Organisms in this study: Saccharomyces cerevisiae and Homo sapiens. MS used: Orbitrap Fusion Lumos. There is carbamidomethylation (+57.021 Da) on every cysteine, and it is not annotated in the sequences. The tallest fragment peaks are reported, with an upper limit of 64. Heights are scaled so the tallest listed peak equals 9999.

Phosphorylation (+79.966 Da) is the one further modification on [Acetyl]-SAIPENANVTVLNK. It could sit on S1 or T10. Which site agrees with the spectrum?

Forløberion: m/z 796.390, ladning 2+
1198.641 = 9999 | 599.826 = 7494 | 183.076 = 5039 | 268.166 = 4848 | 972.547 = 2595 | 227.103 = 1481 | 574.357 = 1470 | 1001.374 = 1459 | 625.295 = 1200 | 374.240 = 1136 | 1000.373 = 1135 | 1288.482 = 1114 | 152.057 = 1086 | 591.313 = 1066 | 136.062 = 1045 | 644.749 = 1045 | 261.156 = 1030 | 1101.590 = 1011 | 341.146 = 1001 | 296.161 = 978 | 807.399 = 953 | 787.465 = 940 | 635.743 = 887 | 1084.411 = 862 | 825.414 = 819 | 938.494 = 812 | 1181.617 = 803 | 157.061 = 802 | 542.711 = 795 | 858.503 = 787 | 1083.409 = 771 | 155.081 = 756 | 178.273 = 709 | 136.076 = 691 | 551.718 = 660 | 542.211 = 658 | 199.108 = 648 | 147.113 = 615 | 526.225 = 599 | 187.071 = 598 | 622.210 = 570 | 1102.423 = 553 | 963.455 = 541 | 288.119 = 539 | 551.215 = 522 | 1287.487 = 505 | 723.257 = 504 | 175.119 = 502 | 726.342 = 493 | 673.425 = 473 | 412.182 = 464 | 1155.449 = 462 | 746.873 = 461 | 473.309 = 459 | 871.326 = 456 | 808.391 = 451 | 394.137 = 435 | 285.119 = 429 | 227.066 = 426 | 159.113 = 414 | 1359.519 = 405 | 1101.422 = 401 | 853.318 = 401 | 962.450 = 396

The site turns out to be S1: [Acetyl]-S[Phospho]AIPENANVTVLNK. Take y11++ at 599.826, y9 at 972.547 and y11 at 1198.641: this evidence fits S1 and not T10.

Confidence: 0.99
Assigned peaks:
- 147.113: y1
- 183.076: b2-H3PO4
- 199.108: internal-PE-CO
- 227.103: internal-PE
- 261.156: y2
- 296.161: b3-H3PO4
- 341.146: internal-PEN
- 374.240: y3
- 394.137: b3
- 412.182: internal-PENA
- 473.309: y4
- 526.225: internal-PENAN
- 574.357: y5
- 591.313: y11-NH3++
- 599.826: y11++
- 625.295: internal-PENANV
- 673.425: y6
- 787.465: y7
- 858.503: y8
- 972.547: y9
- 1101.590: y10
- 1181.617: y11-NH3
- 1198.641: y11